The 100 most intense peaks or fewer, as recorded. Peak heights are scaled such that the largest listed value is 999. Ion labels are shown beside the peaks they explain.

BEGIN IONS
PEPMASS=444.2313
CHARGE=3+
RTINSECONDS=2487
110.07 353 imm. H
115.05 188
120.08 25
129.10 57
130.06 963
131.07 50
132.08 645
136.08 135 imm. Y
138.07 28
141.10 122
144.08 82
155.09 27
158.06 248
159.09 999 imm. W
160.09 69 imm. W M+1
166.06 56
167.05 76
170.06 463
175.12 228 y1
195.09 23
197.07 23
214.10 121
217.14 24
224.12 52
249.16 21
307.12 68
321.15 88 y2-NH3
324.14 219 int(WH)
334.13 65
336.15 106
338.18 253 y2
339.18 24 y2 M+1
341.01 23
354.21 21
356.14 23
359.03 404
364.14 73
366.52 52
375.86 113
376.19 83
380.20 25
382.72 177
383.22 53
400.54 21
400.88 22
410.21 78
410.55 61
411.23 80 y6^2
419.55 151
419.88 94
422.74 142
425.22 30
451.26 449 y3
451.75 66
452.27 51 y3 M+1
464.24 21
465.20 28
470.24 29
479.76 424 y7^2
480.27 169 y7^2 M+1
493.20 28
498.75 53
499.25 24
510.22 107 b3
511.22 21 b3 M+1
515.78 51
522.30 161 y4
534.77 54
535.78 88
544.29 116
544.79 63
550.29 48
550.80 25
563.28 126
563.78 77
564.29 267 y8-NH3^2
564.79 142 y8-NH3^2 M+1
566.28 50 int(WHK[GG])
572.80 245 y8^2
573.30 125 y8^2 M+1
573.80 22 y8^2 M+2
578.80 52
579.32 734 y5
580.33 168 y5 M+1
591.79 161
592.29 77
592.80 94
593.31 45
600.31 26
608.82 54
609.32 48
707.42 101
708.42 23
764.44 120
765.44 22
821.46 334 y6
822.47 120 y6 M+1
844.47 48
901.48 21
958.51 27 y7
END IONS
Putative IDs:
- WWHK[GG]GALYR (firm)
Elemental formula: C64H87N19O13 | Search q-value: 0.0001 | Protein: Amino acid transporter heavy chain SLC3A2 (Slc3a2, P10852) | Residues: 111-119 | Taxon: Mus musculus | Precursor neutral mass: 1329.672 Da

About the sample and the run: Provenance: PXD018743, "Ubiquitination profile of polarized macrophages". Sample: Mus musculus. Recorded for this sample: material: macrophages; treatment: vehicle (PBS); extract: K-ε-GG ubiquitin remnant peptide enrichment. Proteins were proteolysed with trypsin. The spectra come from Q Exactive, and fragmentation was by HCD.